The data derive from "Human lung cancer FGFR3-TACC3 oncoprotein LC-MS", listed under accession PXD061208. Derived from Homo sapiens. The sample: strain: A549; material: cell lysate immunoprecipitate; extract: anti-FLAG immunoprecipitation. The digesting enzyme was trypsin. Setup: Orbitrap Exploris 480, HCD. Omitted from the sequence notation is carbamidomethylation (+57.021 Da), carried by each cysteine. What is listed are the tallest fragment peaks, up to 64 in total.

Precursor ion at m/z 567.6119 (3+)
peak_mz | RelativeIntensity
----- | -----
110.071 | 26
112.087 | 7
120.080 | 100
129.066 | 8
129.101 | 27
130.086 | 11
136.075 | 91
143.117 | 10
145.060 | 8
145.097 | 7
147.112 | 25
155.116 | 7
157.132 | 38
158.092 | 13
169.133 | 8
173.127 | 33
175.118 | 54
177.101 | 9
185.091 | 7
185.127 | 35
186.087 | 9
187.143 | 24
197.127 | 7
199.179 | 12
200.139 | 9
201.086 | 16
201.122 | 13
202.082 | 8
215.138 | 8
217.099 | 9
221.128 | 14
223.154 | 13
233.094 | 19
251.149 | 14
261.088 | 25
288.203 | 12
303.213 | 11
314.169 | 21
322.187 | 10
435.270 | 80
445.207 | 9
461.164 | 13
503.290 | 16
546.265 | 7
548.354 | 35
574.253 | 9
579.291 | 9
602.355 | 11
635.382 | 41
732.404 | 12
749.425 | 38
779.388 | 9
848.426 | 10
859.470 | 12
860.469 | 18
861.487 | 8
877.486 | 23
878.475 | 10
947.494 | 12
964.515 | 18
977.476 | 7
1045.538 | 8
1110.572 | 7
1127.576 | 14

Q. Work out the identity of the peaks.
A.
y_1+ +R	175.118
y_2+ +L	288.203
y_3+ +F	435.270
y_4+ +I	548.354
y_5+ +S	635.382
y_6+ +N	749.425
y_8+ +GA	877.486
y_9+ +S	964.515
y_10+ +Y	1127.576
b_2+ +IA	185.127
b_3+ +E	314.169
b_4+ +M	445.207
b_5+ +E	574.253
y_1-NH3+	158.092
y_6-NH3+	732.404
y_8-H2O+	859.470
y_8-NH3+	860.469
y_9-NH3+	947.494
a_2+	157.132
GA internal	129.066
SG internal	145.060
SI-CO internal	173.127
AN internal	186.087
AE internal	201.086
SI internal	201.122
NS internal	202.082
EM-CO internal	233.094
EM internal	261.088
AEME internal	461.164
imm R-NH3	112.087
imm F	120.080
imm Y	136.075

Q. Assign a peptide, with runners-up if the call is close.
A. IAEMEYSGANSIFLR [0.99]

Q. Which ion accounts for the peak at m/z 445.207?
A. The signal at m/z 445.207 corresponds to b_4+, namely the first 4 residues (IAEM), charge 1+.

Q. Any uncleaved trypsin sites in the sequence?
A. None present.